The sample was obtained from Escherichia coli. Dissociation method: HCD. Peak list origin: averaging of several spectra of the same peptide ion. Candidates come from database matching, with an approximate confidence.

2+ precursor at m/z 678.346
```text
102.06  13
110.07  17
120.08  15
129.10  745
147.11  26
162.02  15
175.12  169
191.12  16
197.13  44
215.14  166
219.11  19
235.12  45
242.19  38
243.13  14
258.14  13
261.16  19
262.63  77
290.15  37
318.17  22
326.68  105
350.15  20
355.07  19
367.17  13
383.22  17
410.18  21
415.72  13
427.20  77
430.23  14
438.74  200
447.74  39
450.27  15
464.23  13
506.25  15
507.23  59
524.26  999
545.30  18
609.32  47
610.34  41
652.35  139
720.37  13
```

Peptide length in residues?
Length: 11 residues.

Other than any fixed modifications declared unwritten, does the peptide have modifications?
Yes. Modification(s): oxidation on M1.

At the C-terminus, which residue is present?
Arginine (R)

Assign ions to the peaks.
524.26,y4
438.74,y7-18^2+
175.12,y1
215.14,EL-28 internal
652.35,y5
326.68,y5^2+
427.20,y3
507.23,y4-17
235.12,PH internal
447.74,y7^2+
242.19,LK internal
290.15,y2
318.17,y5-17^2+
410.18,y3-17
350.15,PHD internal
545.30,y9-18^2+
383.22,y6^2+
110.07,imm(H)
506.25,y4-18
243.13,EL internal
102.06,imm(E)

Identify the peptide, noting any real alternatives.
  M(+15.99)TGRELKPHDR (firm)

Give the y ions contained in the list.
y1, y2, y3, y4, y5, y6 and y7.